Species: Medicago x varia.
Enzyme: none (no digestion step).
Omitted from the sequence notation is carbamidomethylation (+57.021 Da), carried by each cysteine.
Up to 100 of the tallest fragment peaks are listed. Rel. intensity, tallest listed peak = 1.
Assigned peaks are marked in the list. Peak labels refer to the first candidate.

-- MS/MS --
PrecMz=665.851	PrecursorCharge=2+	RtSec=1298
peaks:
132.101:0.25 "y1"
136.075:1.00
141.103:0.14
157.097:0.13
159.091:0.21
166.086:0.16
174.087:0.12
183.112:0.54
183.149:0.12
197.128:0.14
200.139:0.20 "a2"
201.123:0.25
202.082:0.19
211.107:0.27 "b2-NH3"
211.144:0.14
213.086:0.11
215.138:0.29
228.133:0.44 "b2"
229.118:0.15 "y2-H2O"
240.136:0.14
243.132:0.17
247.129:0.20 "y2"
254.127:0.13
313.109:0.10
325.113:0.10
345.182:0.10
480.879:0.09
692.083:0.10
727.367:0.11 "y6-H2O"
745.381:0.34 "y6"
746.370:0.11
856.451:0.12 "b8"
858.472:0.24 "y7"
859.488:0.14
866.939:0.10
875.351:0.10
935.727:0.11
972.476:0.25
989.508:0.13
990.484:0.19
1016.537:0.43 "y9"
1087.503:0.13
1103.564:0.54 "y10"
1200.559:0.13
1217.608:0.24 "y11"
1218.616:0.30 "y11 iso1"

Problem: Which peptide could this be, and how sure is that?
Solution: INSGTINRVEDL
Reliability: near certain, 99%
Also possible: none found

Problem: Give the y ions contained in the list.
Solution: y1, y2, y6, y7, y9, y10 and y11.